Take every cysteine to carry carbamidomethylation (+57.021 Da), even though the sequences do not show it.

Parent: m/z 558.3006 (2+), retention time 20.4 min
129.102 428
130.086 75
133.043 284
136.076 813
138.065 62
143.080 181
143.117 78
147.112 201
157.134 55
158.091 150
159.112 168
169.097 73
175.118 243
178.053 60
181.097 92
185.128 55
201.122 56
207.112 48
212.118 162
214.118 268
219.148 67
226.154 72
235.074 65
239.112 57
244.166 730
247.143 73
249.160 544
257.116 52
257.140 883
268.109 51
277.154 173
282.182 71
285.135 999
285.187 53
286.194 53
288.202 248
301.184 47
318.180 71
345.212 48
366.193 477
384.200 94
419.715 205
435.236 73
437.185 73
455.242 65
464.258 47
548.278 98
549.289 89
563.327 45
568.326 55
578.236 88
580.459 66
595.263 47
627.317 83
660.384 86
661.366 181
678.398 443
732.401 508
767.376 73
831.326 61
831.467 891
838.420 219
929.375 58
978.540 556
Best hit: HFVAISTQGR
Est. probability: 99%
Modified residues: none
Chemical formula: C49H78N16O14
Precursor error: -1.5 ppm
Explained intensity: 45%
Cleavages seen: 6 of 9
Protein: Discoidin-2 (dscE, P42530)
Location: 72-81
Protein's organism: Dictyostelium discoideum
Order taken from the database: S6-G9
What each peak is:
129.102 428 ?
130.086 75 ?
133.043 284 ?
136.076 813 ?
138.065 62 ?
143.080 181 ?
143.117 78 ?
147.112 201 ?
157.134 55 int. AI-CO
158.091 150 y(1)-NH3
159.112 168 ?
169.097 73 ?
175.118 243 y(1)
178.053 60 ?
181.097 92 ?
185.128 55 int. AI
201.122 56 int. IS
207.112 48 ?
212.118 162 ?
214.118 268 ?
219.148 67 int. FV-CO
226.154 72 ?
235.074 65 ?
239.112 57 ?
244.166 730 ?
247.143 73 int. FV
249.160 544 ?
257.116 52 ?
257.140 883 a(2)
268.109 51 ?
277.154 173 ?
282.182 71 ?
285.135 999 b(2)
285.187 53 ?
286.194 53 ?
288.202 248 ?
301.184 47 ?
318.180 71 int. FVA
345.212 48 ?
366.193 477 b(3)-H2O
384.200 94 b(3)
419.715 205 ?
435.236 73 ?
437.185 73 ?
455.242 65 b(4)
464.258 47 ?
548.278 98 y(5)
549.289 89 p-H2O(2+)
563.327 45 ?
568.326 55 b(5)
578.236 88 ?
580.459 66 ?
595.263 47 ?
627.317 83 ?
660.384 86 ?
661.366 181 y(6)
678.398 443 ?
732.401 508 y(7)
767.376 73 ?
831.326 61 ?
831.467 891 y(8)
838.420 219 ?
929.375 58 ?
978.540 556 y(9)

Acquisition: The sample was taken from Dictyostelium discoideum. Sample details: strain: AX3; genotype: wild type; treatment: immunoprecipitation with anti-O-Ser-fucose antibody; extract: anti-FOS immunoprecipitate. Proteolysis was carried out with trypsin. Data were collected with HCD fragmentation on Q Exactive Plus.